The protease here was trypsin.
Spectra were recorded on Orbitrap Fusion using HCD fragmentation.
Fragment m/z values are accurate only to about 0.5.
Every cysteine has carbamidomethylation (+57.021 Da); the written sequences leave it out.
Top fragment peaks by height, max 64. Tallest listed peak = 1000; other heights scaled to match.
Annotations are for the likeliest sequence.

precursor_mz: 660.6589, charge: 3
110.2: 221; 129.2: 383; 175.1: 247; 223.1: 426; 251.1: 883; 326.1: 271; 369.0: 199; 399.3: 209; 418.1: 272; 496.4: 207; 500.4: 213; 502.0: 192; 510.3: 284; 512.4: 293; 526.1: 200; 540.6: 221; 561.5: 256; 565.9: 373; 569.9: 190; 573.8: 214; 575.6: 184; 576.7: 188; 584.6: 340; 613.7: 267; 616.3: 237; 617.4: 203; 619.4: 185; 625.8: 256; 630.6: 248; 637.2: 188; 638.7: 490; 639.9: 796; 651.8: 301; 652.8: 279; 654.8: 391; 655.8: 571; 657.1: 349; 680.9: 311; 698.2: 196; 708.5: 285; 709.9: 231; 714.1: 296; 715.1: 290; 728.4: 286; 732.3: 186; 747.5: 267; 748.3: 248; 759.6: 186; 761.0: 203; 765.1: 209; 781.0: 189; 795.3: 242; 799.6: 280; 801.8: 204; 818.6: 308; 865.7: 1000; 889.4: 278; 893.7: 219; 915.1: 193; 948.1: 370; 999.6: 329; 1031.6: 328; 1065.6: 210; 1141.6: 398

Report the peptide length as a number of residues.
19 amino acid residues.

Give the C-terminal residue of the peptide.
Arginine, i.e. R.

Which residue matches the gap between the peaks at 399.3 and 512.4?
Observed 113.1, residue mass 113.1, matched to leucine or isoleucine (L/I).

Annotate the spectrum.
y1 +R 175.1 | y3 +SH 399.3 | y4 +L 512.4 | y9 999.6 | y9²⁺ 500.4 | y17²⁺ 865.7 | b2 +HL 251.1 | b8 795.3 | b12²⁺ 584.6 | b6-H2O 619.4 | a2 223.1 | b6 or y12²⁺ 637.2 | p-H2O³⁺ 654.8 | Imm-H 110.2

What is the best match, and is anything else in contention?
HLTVDAASGEGEVMALSHR [99%]

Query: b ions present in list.
b2, b8 and b12.

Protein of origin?
Aminodeoxychorismate/anthranilate synthase component II (KEC54_22025, A0AAX3WC43), residues 141 to 159; the same sequence is also encoded elsewhere (other genes: 1).

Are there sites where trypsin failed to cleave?
None were missed.